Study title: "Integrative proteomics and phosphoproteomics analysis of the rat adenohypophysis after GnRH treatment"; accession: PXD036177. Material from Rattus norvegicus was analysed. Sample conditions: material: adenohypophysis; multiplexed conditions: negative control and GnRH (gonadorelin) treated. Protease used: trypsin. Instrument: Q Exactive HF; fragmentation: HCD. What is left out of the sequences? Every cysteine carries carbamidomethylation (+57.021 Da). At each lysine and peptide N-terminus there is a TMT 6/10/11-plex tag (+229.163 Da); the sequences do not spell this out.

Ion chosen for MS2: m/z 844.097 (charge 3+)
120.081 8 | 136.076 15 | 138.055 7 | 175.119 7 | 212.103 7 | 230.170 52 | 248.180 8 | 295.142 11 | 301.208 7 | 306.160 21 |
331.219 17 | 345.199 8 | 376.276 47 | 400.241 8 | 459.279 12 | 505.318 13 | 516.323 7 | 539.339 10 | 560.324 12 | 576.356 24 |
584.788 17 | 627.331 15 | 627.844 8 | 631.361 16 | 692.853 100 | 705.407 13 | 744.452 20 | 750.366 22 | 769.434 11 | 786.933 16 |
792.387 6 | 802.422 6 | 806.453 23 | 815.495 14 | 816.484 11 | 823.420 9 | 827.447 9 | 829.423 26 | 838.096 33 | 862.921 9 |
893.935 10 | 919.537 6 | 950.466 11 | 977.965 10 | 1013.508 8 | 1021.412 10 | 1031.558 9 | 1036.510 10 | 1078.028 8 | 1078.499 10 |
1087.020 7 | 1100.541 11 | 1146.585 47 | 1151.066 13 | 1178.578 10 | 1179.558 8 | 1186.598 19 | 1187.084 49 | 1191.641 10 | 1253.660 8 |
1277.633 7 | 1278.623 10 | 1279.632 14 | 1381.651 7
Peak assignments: -
Best hit: no peptide assigned
Precursor neutral mass: 2529.269 Da